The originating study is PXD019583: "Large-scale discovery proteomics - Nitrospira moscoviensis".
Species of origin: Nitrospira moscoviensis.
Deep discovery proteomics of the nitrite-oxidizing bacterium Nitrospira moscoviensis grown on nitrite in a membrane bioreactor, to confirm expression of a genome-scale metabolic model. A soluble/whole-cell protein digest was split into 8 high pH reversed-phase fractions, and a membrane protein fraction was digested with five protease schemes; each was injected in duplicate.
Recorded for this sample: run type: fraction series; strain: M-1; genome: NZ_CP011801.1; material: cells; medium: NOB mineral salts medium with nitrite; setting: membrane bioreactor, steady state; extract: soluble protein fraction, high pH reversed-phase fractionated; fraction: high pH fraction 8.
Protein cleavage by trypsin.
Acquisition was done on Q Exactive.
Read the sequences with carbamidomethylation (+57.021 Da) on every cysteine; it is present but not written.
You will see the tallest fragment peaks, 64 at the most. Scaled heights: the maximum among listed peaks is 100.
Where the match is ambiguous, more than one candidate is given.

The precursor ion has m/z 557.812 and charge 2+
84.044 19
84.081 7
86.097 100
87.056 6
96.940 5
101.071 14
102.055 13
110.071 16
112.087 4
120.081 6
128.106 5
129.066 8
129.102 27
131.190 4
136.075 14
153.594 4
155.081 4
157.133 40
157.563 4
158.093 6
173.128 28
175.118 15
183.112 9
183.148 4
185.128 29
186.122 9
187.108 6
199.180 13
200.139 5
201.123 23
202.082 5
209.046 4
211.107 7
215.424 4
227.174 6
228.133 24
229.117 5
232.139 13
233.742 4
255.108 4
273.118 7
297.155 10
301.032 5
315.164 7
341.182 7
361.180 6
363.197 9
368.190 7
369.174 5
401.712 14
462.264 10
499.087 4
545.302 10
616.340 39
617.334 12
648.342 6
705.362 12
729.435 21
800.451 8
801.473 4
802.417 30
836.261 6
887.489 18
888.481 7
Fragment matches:
175.118	y1 +R
232.139	y2 +G
361.180	y3 +E
545.302	y5 +AI
616.340	y6 +A
800.451	y8 +AI
887.489	y9 +S
228.133	b2 +LN
315.164	b3 +S
158.093	y1-NH3
211.107	b2-NH3
297.155	b3-H2O
368.190	b4-H2O
369.174	b4-NH3
200.139	a2
255.108	internal-NSA-H2O
273.118	internal-NSA
84.044	imm(E-H2O)
86.097	imm(L/I)
87.056	imm(N)
102.055	imm(E)
112.087	imm(R-NH3)
Peptide matches:
  LNSAIAAIEGR (0.99)
Mods: none | Chemical formula: C47H83N15O16 | Calculated monoisotopic mass: 1113.6142 Da | Cleavages seen: 7 of 10 | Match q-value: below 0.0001 | From protein: Putative membrane protein (NITMOv2_3347, A0A0K2GFV9) | Location: 367-377 | Neutral mass: 1113.609 Da | Order taken from the database: L1-N2, A4-I5, A7-I8
Another precursor seems to contribute: ALEPGWVTSR/2 at m/z 558.29, with b2 185.128, y3 363.197, y4 462.264, y5 648.342, y6 705.362, y7 802.417